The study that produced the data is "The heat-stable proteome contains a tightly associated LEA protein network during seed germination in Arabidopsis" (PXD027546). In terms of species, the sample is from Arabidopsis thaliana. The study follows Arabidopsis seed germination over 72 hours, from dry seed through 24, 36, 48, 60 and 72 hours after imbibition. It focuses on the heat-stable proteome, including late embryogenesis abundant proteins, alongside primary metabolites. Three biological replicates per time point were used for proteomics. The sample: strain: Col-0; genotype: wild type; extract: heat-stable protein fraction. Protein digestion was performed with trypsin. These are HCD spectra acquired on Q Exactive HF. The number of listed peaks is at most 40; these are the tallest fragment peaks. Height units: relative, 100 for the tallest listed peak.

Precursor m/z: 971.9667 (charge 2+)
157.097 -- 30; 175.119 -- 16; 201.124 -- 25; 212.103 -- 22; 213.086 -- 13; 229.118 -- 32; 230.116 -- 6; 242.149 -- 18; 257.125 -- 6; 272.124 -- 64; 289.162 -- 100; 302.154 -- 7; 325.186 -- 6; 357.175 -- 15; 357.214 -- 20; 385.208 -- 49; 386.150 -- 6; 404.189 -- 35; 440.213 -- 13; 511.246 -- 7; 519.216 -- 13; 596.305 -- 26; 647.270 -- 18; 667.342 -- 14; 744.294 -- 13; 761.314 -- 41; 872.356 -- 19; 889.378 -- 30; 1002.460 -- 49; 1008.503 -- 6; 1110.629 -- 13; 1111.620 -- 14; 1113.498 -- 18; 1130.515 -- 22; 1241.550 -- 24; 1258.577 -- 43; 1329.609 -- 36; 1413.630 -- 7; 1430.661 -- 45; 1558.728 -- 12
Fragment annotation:
175.12,y1 +R
289.16,y2 +N
404.19,y3 +D
519.22,y4 +D
647.27,y5 +Q
761.31,y6 +N
889.38,y7 +Q
1002.46,y8 +L
1130.52,y9 +Q
1258.58,y10 +Q
1329.61,y11 +A
1430.66,y12 +T
1558.73,y13 +Q
157.10,b1 +[+43.0058]-I
272.12,b2 +D
385.21,b3 +L
744.29,y6-NH3
872.36,y7-NH3
1113.50,y9-NH3
1241.55,y10-NH3
1413.63,y12-NH3
596.31,b5-H2O
667.34,b6-H2O
357.21,a3
201.12,internal DL-CO
212.10,internal QT-H2O
229.12,internal DL
230.12,internal QT
242.15,internal LQ
257.13,internal QQ
357.18,internal DLQ
Peptide call: [+43.0058]-IDLQTAQQLQNQDDNR, 0.85 / other, 0.15
Modified residues: carbamylation on the N-terminus
Monoisotopic mass: 1941.9140 Da
Mass error: +2.5 ppm
Share of listed intensity explained: 91%
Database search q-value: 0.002
Order taken from the database: none